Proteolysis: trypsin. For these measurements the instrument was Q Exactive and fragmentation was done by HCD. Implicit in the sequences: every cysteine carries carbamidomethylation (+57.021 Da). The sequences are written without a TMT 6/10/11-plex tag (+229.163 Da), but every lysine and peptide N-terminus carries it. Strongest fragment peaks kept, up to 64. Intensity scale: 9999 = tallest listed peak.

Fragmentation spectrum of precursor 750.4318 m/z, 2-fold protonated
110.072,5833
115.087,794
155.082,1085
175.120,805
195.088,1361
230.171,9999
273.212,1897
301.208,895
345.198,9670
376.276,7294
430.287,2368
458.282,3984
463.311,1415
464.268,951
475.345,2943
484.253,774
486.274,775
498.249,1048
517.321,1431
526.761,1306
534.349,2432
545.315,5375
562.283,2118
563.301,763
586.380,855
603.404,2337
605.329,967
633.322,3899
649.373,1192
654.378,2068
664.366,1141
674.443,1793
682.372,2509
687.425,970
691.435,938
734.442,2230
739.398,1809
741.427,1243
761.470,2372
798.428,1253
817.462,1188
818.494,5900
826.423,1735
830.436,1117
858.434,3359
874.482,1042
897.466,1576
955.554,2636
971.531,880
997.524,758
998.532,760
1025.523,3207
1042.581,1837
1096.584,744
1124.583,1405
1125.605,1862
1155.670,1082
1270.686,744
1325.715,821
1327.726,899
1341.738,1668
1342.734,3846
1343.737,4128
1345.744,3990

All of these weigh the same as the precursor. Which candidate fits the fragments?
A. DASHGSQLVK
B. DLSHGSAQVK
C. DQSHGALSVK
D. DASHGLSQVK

Answer: B (DLSHGSAQVK). Matched fragment ions of the b and y series: 6 for A, 18 for B, 6 for C and 8 for D.

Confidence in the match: 99%
Ions assigned:
y1+ +K 376.276
y2+ +V 475.345
y3+ +Q 603.404
y4+ +A 674.443
y5+ +S 761.470
y6+ +G 818.494
y7+ +H 955.554
y8+ +S 1042.581
y9+ +L 1155.670
b1+ +D 345.198
b2+ +L 458.282
b3+ +S 545.315
b4+ +H 682.372
b5+ +G 739.398
b6+ +S 826.423
b7+ +A 897.466
b8+ +Q 1025.523
b9+ +V 1124.583
y3-NH3+ 586.380
b4-H2O+ 664.366
a2+ 430.287
a3+ 517.321
a4+ 654.378
a6+ 798.428
a8+ 997.524
p-H2O++ 741.427
internal-HG 195.088
immonium H 110.072
whole tag 230.171
a8+ isotope 998.532